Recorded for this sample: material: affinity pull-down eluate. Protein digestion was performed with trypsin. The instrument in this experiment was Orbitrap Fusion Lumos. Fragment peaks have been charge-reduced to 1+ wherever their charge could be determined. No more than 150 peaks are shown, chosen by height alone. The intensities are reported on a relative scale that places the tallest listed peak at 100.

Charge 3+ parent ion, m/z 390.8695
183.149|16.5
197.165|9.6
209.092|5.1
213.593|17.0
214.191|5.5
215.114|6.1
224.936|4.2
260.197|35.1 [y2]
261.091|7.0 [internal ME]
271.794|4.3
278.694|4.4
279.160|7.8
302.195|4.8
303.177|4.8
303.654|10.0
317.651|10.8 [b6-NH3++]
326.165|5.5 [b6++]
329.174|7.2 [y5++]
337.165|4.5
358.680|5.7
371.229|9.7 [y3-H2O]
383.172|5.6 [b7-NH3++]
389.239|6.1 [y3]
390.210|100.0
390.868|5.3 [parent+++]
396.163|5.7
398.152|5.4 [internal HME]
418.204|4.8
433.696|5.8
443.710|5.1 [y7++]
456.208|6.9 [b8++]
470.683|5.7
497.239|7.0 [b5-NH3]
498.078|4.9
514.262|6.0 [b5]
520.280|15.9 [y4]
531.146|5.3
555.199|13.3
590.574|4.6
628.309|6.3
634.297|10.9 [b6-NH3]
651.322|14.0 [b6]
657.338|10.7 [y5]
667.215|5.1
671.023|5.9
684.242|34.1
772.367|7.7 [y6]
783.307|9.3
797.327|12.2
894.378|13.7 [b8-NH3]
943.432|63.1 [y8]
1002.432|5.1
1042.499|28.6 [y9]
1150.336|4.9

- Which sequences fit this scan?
  KVGNDHMELK
Posterior probability: 99%

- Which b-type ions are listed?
  b5, b6 and b8.

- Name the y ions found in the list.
  y2, y3, y4, y5, y6, y7, y8 and y9.

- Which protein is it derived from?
  Transcription initiation factor IIF subunit alpha (TFG1, P41895), residues 724 to 733.